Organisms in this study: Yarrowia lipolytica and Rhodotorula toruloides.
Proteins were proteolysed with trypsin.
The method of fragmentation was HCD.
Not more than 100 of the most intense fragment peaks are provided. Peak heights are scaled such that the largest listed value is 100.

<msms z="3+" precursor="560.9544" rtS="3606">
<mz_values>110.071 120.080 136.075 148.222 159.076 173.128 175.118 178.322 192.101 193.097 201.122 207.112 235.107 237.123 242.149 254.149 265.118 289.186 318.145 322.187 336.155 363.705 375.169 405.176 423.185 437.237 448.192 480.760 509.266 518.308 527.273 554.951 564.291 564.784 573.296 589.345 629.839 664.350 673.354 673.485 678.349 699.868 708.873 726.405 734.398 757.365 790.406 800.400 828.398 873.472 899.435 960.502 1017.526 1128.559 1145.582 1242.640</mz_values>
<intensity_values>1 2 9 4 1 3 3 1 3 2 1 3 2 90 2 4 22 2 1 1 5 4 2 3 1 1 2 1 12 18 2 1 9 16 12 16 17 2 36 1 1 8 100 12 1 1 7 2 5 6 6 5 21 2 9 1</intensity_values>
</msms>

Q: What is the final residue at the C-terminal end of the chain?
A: Arginine (R)

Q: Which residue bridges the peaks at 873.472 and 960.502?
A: That is a gap of 87.030, so it matches serine (S) (residue mass 87.032).

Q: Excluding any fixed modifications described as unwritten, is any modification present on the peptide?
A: Modifications to report: none.

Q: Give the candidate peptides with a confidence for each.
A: TYASIQGSFHAPVFR
Probability: 99%

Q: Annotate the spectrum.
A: [(175.118, "y1"), (322.187, "y2"), (518.308, "y4"), (589.345, "y5"), (726.405, "y6"), (363.705, "y6^2"), (873.472, "y7"), (437.237, "y7^2"), (960.502, "y8"), (480.760, "y8^2"), (1017.526, "y9"), (509.266, "y9^2"), (1145.582, "y10"), (573.296, "y10^2"), (629.839, "y11^2"), (673.354, "y12^2"), (708.873, "y13^2"), (790.406, "y14^2"), (527.273, "y14^3"), (265.118, "b2"), (336.155, "b3"), (423.185, "b4"), (1128.559, "y10-NH3"), (564.291, "y10-H2O^2"), (564.784, "y10-NH3^2"), (664.350, "y12-H2O^2"), (699.868, "y13-H2O^2"), (318.145, "b3-H2O"), (405.176, "b4-H2O"), (237.123, "a2"), (554.951, "prec-H2O^3"), (159.076, "internal AS"), (173.128, "internal SI-CO"), (201.122, "internal SI"), (207.112, "internal YA-CO"), (235.107, "internal YA"), (242.149, "internal IQ"), (110.071, "immonium H"), (120.080, "immonium F"), (136.075, "immonium Y")]